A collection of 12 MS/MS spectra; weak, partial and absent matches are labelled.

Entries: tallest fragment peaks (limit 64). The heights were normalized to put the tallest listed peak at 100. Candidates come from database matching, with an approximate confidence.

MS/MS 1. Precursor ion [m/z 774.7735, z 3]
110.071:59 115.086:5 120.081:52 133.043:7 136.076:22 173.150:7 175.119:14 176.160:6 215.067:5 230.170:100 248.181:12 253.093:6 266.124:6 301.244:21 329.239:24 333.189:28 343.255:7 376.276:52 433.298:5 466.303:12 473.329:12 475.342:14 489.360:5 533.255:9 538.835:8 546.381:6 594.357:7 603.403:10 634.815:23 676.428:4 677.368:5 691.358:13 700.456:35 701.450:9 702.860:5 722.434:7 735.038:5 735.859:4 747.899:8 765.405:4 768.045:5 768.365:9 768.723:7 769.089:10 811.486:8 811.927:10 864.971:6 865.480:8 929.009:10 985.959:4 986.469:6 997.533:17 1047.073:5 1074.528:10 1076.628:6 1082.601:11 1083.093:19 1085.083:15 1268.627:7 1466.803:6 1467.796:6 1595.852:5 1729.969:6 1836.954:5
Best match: (+229.16)-VHQYFNVELIQPGAVK(+229.16), carrying a sodium ion in place of a proton (+21.982 Da) at an undetermined site
Est. probability: 0.90
Competing matches: n/a
Species: Homo sapiens | Measured neutral mass: 2321.299 Da
Marked peaks: 376.276 [y1], 475.342 [y2], 546.381 [y3], 603.403 [y4], 700.456 [y5], 864.971 [y13^2], 929.009 [y14^2], 997.533 [y15^2], 329.239 [b1], 466.303 [b2], 594.357 [b3], 1268.627 [b8], 634.815 [b8^2], 691.358 [b9^2], 747.899 [b10^2], 811.927 [b11^2], 811.486 [y6-NH3], 301.244 [a1], 769.089 [precursor-NH3^3], 266.124 [internal HQ], 110.071 [imm. H], 120.081 [imm. F], 136.076 [imm. Y], 230.170 [tag ion], 865.480 [y13^2 isotope]

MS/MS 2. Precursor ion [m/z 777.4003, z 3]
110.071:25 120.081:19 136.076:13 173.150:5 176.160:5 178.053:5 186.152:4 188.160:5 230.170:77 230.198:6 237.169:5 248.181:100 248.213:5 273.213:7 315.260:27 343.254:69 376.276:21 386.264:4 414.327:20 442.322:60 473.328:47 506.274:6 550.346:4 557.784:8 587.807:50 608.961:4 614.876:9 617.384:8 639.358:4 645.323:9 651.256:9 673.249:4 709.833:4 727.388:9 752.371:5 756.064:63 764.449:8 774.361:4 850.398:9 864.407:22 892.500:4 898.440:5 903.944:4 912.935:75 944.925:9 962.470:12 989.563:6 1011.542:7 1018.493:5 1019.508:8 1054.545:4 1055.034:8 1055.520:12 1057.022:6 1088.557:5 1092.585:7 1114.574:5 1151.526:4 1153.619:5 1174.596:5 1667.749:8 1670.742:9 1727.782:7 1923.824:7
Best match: unidentified
Measured neutral mass: 2329.179 Da

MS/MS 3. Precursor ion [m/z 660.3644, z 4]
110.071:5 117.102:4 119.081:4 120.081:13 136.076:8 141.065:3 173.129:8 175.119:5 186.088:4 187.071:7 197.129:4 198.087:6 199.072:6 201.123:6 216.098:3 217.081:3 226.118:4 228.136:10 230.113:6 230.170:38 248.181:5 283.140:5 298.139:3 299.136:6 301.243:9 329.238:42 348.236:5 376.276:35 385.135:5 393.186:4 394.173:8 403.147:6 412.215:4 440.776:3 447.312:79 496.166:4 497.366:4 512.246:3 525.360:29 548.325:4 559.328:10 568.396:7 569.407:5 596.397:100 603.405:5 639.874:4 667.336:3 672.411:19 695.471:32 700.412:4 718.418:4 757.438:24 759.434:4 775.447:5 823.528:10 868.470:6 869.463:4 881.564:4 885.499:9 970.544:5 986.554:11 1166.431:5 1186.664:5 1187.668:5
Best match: unidentified
Measured neutral mass: 2637.428 Da

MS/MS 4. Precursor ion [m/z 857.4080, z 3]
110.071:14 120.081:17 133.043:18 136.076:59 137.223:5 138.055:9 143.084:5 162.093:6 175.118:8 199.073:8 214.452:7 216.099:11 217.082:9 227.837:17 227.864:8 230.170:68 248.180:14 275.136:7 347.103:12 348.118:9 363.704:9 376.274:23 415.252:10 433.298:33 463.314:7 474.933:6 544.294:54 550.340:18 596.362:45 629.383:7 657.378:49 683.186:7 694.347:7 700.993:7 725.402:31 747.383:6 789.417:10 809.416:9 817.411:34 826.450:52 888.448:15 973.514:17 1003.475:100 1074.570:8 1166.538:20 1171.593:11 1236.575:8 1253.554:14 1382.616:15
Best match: none found
Measured neutral mass: 2569.202 Da

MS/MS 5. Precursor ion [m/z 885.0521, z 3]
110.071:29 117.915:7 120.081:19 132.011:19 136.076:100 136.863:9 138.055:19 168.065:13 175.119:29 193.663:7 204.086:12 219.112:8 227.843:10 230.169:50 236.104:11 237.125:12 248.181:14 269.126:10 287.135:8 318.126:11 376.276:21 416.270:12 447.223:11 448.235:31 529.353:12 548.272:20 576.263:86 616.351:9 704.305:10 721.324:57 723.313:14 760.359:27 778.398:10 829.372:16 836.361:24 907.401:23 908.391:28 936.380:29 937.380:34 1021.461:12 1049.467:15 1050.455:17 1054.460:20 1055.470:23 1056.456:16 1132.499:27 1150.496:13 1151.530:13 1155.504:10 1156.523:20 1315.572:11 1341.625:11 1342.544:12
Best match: (+229.16)-GC(+57.02)EP(+15.99)SC(+57.02)LTYGQTFADGTDLC(+57.02)R
Est. probability: 0.75
Competing matches: anything else 0.25
Measured neutral mass: 2652.134 Da
Marked peaks: 175.119 [y1], 448.235 [y3], 721.324 [y6], 836.361 [y7], 907.401 [y8], 1054.460 [y9], 1155.504 [y10], 447.223 [b2], 576.263 [b3], 936.380 [b6], 1049.467 [b7], 1150.496 [b8], 318.126 [y2-NH3], 704.305 [y6-NH3], 1132.499 [b8-H2O], 548.272 [a3], 1021.461 [a7], 219.112 [internal FA], 269.126 [internal GQT-H2O], 287.135 [internal GQT], 120.081 [imm. F], 136.076 [imm. Y], 230.169 [tag ion], 937.380 [b6 isotope], 1055.470 [y9 isotope]

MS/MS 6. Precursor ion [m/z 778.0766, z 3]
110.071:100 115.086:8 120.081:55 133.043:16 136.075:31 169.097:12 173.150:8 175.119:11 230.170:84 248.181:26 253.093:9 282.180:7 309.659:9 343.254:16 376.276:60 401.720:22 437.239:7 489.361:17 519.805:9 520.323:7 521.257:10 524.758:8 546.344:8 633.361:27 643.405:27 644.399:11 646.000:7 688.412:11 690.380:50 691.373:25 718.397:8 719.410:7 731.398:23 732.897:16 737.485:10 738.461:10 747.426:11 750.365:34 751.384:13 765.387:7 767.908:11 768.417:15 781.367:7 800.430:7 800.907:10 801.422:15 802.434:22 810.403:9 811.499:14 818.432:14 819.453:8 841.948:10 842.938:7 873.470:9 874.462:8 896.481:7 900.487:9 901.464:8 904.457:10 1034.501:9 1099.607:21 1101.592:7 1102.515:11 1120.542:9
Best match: (+229.16)-M(+15.99)SGPLAAC(+57.02)SLPALQGPC(+57.02)K(+229.16)
Est. probability: 0.98
Competing matches: n/a
Chemical formula: C94[13C]8H172N24[15N]2O29S3 | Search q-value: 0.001 | Species: Homo sapiens | Measured neutral mass: 2331.208 Da
Marked peaks: 376.276 [y1], 633.361 [y3], 690.380 [y4], 818.432 [y5], 1099.607 [y8], 801.422 [y13^2], 521.257 [b3], 731.398 [b5], 802.434 [b6], 873.470 [b7], 1120.542 [b9], 1102.515 [b9-H2O], 282.180 [internal PLA], 133.043 [imm. C(cam)], 230.170 [tag ion]

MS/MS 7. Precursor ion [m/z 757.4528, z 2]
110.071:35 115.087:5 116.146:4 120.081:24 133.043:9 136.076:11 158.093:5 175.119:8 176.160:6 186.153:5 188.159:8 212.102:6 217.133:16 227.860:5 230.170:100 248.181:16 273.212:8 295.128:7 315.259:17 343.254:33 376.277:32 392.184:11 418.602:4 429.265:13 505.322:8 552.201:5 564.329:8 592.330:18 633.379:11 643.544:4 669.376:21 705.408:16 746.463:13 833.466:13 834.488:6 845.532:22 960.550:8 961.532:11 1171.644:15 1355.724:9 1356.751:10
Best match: (+229.16)-LPNN(+0.98)VLQEK(+229.16)
Est. probability: 0.95
Competing matches: n/a
Chemical formula: C62[13C]8H118N14[15N]2O20 | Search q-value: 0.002 | Species: Homo sapiens | Measured neutral mass: 1512.891 Da
Marked peaks: 376.277 [y1], 505.322 [y2], 633.379 [y3], 746.463 [y4], 845.532 [y5], 960.550 [y6], 1171.644 [y8], 343.254 [b1], 669.376 [b4], 315.259 [a1], 230.170 [tag ion]

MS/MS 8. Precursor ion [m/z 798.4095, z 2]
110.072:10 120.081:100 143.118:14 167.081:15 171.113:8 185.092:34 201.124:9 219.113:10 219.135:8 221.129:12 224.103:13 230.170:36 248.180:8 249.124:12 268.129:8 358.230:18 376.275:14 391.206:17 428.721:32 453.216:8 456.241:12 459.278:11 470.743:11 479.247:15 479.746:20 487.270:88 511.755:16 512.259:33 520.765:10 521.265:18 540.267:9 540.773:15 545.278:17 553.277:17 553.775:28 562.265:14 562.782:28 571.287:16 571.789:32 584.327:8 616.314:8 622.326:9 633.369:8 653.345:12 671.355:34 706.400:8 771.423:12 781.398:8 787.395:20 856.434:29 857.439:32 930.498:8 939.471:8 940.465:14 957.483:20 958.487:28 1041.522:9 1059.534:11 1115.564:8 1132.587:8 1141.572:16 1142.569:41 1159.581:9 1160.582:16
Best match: (+229.16)-QEPSQGTTTFAVT
Est. probability: 0.99
Competing matches: n/a
Chemical formula: C66[13C]4H111N16[15N]O25 | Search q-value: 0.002 | Species: Homo sapiens | Measured neutral mass: 1594.804 Da
Marked peaks: 219.135 [y2], 358.230 [b1], 487.270 [b2], 584.327 [b3], 671.355 [b4], 856.434 [b6], 957.483 [b7], 1159.581 [b9], 201.124 [y2-H2O], 653.345 [b4-H2O], 781.398 [b5-H2O], 939.471 [b7-H2O], 940.465 [b7-NH3], 1041.522 [b8-NH3], 1141.572 [b9-H2O], 1142.569 [b9-NH3], 459.278 [a2], 120.081 [imm. F], 230.170 [tag ion], 857.439 [b6 isotope]

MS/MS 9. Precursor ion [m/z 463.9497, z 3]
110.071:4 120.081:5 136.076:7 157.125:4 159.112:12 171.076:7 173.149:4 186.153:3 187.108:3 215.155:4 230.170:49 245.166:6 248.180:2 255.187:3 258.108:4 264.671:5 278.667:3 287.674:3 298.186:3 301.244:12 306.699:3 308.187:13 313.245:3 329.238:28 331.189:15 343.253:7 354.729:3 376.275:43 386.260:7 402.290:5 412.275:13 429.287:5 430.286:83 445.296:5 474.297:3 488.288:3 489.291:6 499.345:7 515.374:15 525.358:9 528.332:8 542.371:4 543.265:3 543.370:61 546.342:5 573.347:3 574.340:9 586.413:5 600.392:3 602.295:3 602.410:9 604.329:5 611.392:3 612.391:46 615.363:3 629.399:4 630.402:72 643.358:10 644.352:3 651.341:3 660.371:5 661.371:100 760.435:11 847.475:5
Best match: (+229.16)-VTISVDTS(-18.01)K(+229.16)
Est. probability: 0.70
Competing matches: (+229.16)-VTISVDT(-18.01)SK(+229.16) 0.15
Localization is not certain.
Measured neutral mass: 1388.827 Da
Marked peaks (first sequence): 376.275 [y1], 445.296 [y2], 546.342 [y3], 661.371 [y4], 331.189 [y4^2], 760.435 [y5], 847.475 [y6], 329.238 [b1], 430.286 [b2], 543.370 [b3], 630.402 [b4], 528.332 [y3-H2O], 264.671 [y3-H2O^2], 643.358 [y4-H2O], 412.275 [b2-H2O], 525.358 [b3-H2O], 612.391 [b4-H2O], 301.244 [a1], 402.290 [a2], 515.374 [a3], 602.410 [a4], 159.112 [internal SV-CO], 171.076 [internal TS(-18.01)], 187.108 [internal SV], 230.170 [tag ion]

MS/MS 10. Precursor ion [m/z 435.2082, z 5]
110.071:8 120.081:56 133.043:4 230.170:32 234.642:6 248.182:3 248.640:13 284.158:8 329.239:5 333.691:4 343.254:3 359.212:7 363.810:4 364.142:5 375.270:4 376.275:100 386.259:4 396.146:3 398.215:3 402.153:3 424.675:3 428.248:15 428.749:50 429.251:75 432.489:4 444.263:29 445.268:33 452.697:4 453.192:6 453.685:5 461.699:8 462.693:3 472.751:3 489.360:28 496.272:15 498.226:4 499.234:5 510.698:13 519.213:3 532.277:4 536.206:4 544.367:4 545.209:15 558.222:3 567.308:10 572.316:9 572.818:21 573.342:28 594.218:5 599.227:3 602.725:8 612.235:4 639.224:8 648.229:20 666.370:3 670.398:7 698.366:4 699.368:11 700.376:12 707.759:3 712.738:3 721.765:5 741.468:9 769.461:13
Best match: (+229.16)-EHAVEGDC(+57.02)DFQLLK(+229.16), carrying an iron(III) ion in place of three protons (+52.911 Da) at an undetermined site
Est. probability: 0.90
Competing matches: n/a
Species: Homo sapiens | Measured neutral mass: 2171.005 Da
Marked peaks: 376.275 [y1], 489.360 [y2], 359.212 [b1], 496.272 [b2], 248.640 [b2^2], 567.308 [b3], 284.158 [b3^2], 666.370 [b4], 333.691 [b4^2], 510.698 [b7^2], 648.229 [b9^2], 721.765 [b10^2], 639.224 [b9-H2O^2], 110.071 [imm. H], 120.081 [imm. F], 133.043 [imm. C(cam)], 230.170 [tag ion]

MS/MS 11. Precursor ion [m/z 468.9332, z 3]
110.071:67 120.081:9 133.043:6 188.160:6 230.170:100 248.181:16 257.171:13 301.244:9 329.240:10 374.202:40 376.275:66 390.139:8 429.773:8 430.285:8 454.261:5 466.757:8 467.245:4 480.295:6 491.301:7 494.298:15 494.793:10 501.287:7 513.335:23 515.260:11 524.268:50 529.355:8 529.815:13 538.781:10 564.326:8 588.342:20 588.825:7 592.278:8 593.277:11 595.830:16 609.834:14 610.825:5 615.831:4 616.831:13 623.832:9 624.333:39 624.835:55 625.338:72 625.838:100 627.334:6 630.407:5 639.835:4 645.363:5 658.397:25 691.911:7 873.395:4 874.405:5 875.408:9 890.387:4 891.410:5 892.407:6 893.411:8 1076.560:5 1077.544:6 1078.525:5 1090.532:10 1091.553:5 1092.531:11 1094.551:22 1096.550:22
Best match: unknown
Measured neutral mass: 1403.778 Da

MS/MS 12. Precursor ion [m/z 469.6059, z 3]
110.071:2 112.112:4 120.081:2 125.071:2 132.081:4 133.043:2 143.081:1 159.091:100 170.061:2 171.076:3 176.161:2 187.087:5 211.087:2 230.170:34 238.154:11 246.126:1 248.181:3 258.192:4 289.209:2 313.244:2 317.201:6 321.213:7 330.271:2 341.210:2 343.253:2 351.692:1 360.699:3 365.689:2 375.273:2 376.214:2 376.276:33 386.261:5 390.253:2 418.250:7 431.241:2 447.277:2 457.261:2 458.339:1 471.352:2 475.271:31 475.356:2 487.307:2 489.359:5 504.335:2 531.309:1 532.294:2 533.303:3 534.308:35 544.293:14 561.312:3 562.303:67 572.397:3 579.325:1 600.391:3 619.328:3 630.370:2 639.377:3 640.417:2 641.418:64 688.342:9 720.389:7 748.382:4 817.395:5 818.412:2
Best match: none found
Measured neutral mass: 1405.796 Da

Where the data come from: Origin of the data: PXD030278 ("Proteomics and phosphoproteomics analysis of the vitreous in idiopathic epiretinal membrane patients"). Species of origin: Homo sapiens. The study characterizes the vitreous proteome and phosphoproteome of patients with idiopathic epiretinal membrane, compared with patients with idiopathic macular hole as controls, to find fibrosis-related biomarkers and therapeutic targets. Samples were TMT-labelled and pooled, with parallel reaction monitoring used for verification. Experimental condition: material: vitreous humor. Protease for the digest: trypsin. Fragmentation was carried out by HCD, with Orbitrap Exploris 480 as the instrument.